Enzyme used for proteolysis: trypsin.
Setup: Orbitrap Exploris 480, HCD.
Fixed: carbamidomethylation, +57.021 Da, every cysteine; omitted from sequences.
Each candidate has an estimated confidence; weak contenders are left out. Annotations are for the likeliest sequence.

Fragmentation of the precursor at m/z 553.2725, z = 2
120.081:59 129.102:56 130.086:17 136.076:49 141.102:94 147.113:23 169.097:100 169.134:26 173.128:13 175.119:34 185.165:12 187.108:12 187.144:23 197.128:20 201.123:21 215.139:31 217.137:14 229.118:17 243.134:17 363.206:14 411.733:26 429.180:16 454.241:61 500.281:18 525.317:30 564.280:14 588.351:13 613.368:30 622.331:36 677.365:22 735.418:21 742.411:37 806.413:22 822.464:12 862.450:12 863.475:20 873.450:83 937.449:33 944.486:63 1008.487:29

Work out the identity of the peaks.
{"175.119": "y1", "564.280": "y4", "677.365": "y5", "806.413": "y6", "937.449": "y7", "1008.487": "y8", "169.097": "b2", "429.180": "b4", "500.281": "y4-CH4SO", "613.368": "y5-CH4SO", "742.411": "y6-CH4SO", "873.450": "y7-CH4SO", "944.486": "y8-CH4SO", "141.102": "a2"}

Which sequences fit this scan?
{"PAMEIELM(ox)R": "confident"}

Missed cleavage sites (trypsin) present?
It has none.

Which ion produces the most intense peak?
Assignment for m/z 169.097: b2, i.e. the first 2 residues (PA), charge 1+.

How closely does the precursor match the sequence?
Theory gives m/z 553.2727; the error is then -0.3 ppm.